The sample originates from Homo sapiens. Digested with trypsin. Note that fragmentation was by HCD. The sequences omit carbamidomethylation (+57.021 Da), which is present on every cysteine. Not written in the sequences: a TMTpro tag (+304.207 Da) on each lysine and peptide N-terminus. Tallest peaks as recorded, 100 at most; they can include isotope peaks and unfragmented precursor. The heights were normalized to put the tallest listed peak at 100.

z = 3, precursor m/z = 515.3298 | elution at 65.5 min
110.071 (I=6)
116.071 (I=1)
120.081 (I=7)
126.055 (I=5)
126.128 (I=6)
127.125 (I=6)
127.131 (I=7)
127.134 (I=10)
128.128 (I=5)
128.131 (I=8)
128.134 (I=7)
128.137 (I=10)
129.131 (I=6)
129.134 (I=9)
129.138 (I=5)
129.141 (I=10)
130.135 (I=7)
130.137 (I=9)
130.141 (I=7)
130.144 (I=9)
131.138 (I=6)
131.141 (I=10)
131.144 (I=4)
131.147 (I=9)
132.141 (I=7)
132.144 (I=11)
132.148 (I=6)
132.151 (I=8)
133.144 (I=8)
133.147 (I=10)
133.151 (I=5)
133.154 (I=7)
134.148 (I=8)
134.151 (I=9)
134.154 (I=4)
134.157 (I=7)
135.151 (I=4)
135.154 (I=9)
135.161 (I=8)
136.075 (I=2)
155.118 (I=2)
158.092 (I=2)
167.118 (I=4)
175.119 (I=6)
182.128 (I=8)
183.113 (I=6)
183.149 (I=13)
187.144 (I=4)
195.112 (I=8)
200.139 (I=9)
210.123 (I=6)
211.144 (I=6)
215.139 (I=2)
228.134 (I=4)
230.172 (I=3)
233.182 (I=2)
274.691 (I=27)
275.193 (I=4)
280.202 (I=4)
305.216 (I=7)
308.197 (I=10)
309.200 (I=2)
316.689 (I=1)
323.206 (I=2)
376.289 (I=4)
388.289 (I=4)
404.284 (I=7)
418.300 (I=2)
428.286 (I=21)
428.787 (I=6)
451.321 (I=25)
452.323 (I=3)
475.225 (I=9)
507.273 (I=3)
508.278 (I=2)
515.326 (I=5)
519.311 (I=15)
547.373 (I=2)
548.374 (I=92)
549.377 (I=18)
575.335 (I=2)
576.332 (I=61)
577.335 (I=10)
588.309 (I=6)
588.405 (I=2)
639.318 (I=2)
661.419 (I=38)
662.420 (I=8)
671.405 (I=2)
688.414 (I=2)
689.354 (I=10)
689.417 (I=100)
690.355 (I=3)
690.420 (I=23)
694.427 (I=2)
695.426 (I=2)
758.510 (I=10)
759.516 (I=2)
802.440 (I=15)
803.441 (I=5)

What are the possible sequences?
VDGLPPLPK
Confidence in the match: 99%

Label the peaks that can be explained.
689.417: b4
548.374: y2
576.332: b3
661.419: a4
274.691: y2(2+)
451.321: y1
690.420: b4 M+1
428.286: y5(2+)
549.377: y2 M+1
519.311: b2
183.149: int LP-CO
132.144: tag reporter
131.141: tag reporter
308.197: int LPP
128.137: tag reporter
758.510: y4
133.147: tag reporter
129.141: tag reporter
127.134: tag reporter
577.335: b3 M+1
134.151: tag reporter
131.147: tag reporter
130.137: tag reporter
130.144: tag reporter
129.134: tag reporter
135.154: tag reporter
128.131: tag reporter
134.148: tag reporter
133.144: tag reporter
195.112: int PP
132.151: tag reporter
662.420: a4 M+1
135.161: tag reporter
133.154: tag reporter
130.141: tag reporter
404.284: b1
134.157: tag reporter
130.135: tag reporter
305.216: cleaved tag
128.134: tag reporter
132.141: tag reporter
127.131: tag reporter
428.787: y5(2+) M+1
129.131: tag reporter
127.125: tag reporter
126.128: tag reporter
132.148: tag reporter
211.144: int LP
131.138: tag reporter
129.138: tag reporter
515.326: precursor(3+)
133.151: tag reporter
128.128: tag reporter
376.289: a1
275.193: y2(2+) M+1
131.144: tag reporter
167.118: int PP-CO
135.151: tag reporter
134.154: tag reporter
452.323: y1 M+1
759.516: y4 M+1
671.405: b4-H2O
309.200: int LPP M+1

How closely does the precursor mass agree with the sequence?
The theoretical value, m/z 515.3283, yields a relative error of +2.9 ppm.

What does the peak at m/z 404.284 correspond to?
At m/z 404.284 the ion is b1, which denotes the first residue (V), charge 1+.

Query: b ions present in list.
b1, b2, b3 and b4.

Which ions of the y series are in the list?
y1, y2, y4 and y5.